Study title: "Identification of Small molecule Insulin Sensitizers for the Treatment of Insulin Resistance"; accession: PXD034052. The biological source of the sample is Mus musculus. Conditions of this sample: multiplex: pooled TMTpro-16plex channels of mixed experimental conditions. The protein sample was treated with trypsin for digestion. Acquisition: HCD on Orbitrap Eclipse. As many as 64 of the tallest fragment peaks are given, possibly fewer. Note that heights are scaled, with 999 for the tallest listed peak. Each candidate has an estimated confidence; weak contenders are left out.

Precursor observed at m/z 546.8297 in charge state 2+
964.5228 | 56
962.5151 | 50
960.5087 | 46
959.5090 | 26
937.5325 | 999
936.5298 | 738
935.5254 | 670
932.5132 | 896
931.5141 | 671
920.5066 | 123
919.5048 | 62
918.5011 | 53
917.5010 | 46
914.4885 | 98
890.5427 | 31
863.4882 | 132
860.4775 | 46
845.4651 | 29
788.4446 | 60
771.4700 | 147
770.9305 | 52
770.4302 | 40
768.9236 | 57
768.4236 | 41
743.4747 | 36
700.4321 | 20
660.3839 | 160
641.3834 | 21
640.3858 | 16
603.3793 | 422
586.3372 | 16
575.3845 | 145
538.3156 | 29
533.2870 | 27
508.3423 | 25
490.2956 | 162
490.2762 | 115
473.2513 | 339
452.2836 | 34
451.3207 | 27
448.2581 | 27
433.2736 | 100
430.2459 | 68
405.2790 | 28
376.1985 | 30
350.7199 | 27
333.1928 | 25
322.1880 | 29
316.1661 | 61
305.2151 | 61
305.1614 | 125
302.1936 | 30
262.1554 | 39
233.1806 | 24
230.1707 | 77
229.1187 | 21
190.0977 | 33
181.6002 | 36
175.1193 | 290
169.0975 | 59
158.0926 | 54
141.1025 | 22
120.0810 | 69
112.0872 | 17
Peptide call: (tmtpro)-QGLPAFR
Confidence in the match: near certain
Molecular formula: C44[13C]7H82N12[15N]2O12; Calculated monoisotopic mass: 1091.6412 Da; Explained intensity: 30%; Cleavages seen: 6 of 6; Source protein: Cartilage-associated protein (Crtap, Q9CYD3); Protein's organism: Mus musculus; Measured neutral mass: 1091.645 Da
Ions assigned:
| m/z | ion |
|---|---|
| 175.1193 | y1 |
| 322.1880 | y2 |
| 490.2762 | y4 |
| 660.3839 | y6 |
| 433.2736 | b1 |
| 490.2956 | b2 |
| 603.3793 | b3 |
| 700.4321 | b4 |
| 771.4700 | b5 |
| 158.0926 | y1-NH3 |
| 305.1614 | y2-NH3 |
| 376.1985 | y3-NH3 |
| 473.2513 | y4-NH3 |
| 586.3372 | y5-NH3 |
| 405.2790 | a1 |
| 575.3845 | a3 |
| 743.4747 | a5 |
| 538.3156 | parent-NH3^2 |
| 316.1661 | int. PAF |
| 112.0872 | imm. R-NH3 |
| 120.0810 | imm. F |
| 305.2151 | intact tag |